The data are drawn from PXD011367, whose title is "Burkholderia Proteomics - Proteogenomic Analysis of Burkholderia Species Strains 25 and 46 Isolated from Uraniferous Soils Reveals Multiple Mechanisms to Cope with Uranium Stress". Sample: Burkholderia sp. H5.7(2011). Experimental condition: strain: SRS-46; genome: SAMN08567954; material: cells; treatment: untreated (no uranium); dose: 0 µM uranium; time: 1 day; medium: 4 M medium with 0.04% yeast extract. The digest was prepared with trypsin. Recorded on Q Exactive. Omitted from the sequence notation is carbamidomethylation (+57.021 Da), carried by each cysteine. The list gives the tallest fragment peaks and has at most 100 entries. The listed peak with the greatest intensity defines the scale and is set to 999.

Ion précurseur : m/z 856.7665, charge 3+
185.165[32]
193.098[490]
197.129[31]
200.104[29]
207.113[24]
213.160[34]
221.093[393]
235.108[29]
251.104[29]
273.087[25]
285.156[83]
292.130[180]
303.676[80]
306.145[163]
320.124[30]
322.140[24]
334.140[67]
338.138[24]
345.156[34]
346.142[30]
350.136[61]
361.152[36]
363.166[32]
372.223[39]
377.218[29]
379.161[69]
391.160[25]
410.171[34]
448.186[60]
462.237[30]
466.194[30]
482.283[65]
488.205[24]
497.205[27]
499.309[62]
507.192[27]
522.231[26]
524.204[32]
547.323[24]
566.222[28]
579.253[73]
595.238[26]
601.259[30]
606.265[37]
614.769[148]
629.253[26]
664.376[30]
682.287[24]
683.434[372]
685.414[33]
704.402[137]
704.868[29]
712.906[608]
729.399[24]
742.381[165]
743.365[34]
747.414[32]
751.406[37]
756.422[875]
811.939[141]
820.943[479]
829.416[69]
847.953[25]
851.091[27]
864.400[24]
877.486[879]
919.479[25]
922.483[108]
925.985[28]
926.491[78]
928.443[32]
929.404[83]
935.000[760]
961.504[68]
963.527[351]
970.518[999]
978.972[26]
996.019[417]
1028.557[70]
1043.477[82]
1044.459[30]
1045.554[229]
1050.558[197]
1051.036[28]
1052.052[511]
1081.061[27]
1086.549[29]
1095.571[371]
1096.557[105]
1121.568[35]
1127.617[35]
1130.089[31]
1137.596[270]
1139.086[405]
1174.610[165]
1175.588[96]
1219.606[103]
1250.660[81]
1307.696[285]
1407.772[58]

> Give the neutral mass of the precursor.
(m/z − 1.00728) × 3 = 2567.278 Da.

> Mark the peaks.
499.309 -> y4, 683.434 -> y6, 664.376 -> y12^2+, 712.906 -> y13^2+, 756.422 -> y14^2+, 820.943 -> y15^2+, 877.486 -> y16^2+, 935.000 -> y17^2+, 970.518 -> y18^2+, 1052.052 -> y19^2+, 1095.571 -> y20^2+, 1139.086 -> y21^2+, 1174.610 -> y22^2+, 221.093 -> b2, 292.130 -> b3, 379.161 -> b4, 466.194 -> b5, 629.253 -> b6, 482.283 -> y4-NH3, 1407.772 -> y13-NH3, 747.414 -> y14-H2O^2+, 811.939 -> y15-H2O^2+, 925.985 -> y17-H2O^2+, 926.491 -> y17-NH3^2+, 961.504 -> y18-H2O^2+, 361.152 -> b4-H2O, 448.186 -> b5-H2O, 682.287 -> b7-H2O, 193.098 -> a2, 601.259 -> a6, 851.091 -> precursor-NH3^3+, 207.113 -> int. YA-CO, 235.108 -> int. YA, 251.104 -> int. SY, 320.124 -> int. SSY-H2O, 322.140 -> int. YAS, 338.138 -> int. SSY, 350.136 -> int. YAD

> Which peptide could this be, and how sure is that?
GYASSYADLESPPFATLDALPARR
Probability: 0.99
Lower-ranked matches: n/a

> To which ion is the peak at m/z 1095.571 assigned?
At m/z 1095.571: y20^2+, corresponding to the last 20 residues (SYADLESPPFATLDALPARR), charge 2+.

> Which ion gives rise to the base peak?
You are looking at y18^2+ at m/z 970.518, which corresponds to the last 18 residues (ADLESPPFATLDALPARR), charge 2+.

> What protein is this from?
Beta-ketoacyl-[acyl-carrier-protein] synthase III N-terminal domain-containing protein (BGV66_06745, A0ABD6Q814, Burkholderia ubonensis), residues 145 to 168 (shared; other genes: 11).